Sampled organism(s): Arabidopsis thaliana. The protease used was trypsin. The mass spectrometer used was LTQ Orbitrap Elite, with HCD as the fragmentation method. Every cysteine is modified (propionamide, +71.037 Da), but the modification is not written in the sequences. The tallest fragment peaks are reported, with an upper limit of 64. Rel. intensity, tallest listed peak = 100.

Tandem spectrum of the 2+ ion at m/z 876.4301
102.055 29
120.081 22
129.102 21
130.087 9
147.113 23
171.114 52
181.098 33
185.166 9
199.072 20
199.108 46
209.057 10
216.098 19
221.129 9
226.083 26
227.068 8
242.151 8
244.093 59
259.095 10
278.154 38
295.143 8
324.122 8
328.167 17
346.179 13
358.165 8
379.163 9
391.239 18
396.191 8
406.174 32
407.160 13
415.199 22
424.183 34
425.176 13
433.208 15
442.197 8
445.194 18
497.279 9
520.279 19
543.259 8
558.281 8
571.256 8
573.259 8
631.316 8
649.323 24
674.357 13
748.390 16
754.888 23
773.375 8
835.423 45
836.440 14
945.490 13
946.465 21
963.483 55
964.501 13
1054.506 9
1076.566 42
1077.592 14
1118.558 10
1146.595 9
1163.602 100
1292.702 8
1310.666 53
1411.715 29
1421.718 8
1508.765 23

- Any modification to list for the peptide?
  No, nothing to report.

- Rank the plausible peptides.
  ENPTFSLQSVEEIMK, confident

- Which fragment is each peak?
  y1 = 147.113; y2 = 278.154; y3 = 391.239; y4 = 520.279; y5 = 649.323; y6 = 748.390; y7 = 835.423; y8 = 963.483; y9 = 1076.566; y10 = 1163.602; y11 = 1310.666; y12 = 1411.715; y13 = 1508.765; y13(2+) = 754.888; b2 = 244.093; b4 = 442.197; y1-H2O = 129.102; y1-NH3 = 130.087; y5-H2O = 631.316; y8-NH3 = 946.465; b2-H2O = 226.083; b2-NH3 = 227.068; b3-NH3 = 324.122; b4-H2O = 424.183; b5-H2O = 571.256; a1 = 102.055; a2 = 216.098; int PT-CO = 171.114; int PT-H2O = 181.098; int PT = 199.108; int LQ = 242.151; int EE = 259.095; int PTF-H2O = 328.167; int PTF = 346.179; int PTFS = 433.208; int SVEE = 445.194; Imm-F = 120.081

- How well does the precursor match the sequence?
  The calculated m/z comes out at 876.4297, for an error of +0.5 ppm.

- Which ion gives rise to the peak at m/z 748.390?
  m/z 748.390, ion y6, the last 6 residues (VEEIMK), charge 1+.

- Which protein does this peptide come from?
  Serine/threonine-protein kinase SRK2B (SRK2B, Q9C958), residues 280 to 294 (shared; other genes: 2).